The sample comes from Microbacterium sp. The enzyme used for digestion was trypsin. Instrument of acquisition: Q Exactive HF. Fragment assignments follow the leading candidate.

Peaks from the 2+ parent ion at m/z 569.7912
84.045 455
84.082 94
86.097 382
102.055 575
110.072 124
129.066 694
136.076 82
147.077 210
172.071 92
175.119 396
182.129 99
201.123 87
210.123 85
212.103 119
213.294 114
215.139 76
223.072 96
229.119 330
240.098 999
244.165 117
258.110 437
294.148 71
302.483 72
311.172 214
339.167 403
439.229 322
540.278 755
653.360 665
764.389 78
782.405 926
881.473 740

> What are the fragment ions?
- y1, 175.119
- y3, 439.229
- y4, 540.278
- y5, 653.360
- y6, 782.405
- y7, 881.473
- b2, 258.110
- y6-H2O, 764.389
- b2-H2O, 240.098
- b3-H2O, 339.167
- a1, 102.055
- int VE-CO, 201.123
- int IT, 215.139
- int VE, 229.119
- immonium E-H2O, 84.045
- immonium L/I, 86.097
- immonium Y, 136.076

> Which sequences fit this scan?
EQVEITTYR, 0.99

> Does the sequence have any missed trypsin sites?
Missed cleavages: none.

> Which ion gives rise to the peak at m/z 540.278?
m/z 540.278 is identified as y4, representing the last 4 residues (TTYR), charge 1+.